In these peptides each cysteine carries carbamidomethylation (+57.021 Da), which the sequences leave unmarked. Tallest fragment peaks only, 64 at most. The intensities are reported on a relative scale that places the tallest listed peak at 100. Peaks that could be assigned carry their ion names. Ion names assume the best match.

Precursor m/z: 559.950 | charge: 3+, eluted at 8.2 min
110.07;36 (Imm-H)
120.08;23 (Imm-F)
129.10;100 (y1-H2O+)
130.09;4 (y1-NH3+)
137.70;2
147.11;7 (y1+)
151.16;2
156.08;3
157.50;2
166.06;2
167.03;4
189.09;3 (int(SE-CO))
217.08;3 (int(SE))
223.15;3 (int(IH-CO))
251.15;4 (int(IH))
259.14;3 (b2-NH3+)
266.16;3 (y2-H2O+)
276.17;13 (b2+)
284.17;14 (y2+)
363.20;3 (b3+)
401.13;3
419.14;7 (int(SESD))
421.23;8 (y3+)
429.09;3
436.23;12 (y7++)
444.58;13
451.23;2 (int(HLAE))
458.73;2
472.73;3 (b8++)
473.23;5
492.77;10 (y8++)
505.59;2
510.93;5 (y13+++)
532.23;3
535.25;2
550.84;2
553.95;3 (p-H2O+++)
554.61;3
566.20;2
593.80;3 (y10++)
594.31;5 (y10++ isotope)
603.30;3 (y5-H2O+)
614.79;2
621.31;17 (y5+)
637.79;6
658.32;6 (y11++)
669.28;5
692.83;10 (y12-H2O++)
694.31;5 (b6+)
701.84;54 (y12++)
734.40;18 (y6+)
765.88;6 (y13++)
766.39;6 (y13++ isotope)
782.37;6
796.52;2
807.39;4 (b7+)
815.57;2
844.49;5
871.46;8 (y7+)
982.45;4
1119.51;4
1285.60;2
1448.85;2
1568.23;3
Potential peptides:
* FKSESDIHLAEHHK, almost certain, 99%
PTMs: none
Calculated mass: 1676.8271 Da
Explained intensity: 81%
Bond coverage: 11 of 13
Taxon: Homo sapiens
Stretches of unproven order: S5-D6, A10-E11

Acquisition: The sample derives from Homo sapiens. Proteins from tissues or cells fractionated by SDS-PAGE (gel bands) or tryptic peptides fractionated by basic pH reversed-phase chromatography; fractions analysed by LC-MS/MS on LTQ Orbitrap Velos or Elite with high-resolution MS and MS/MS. Conditions of this sample: clinical group: histologically normal; time: fetal; material: ovary; extract: basic reversed-phase peptide fractionation; method: basic reversed-phase fractionation, LTQ Orbitrap Velos; fraction: 16. The proteins were cleaved with trypsin. Fragmented by HCD.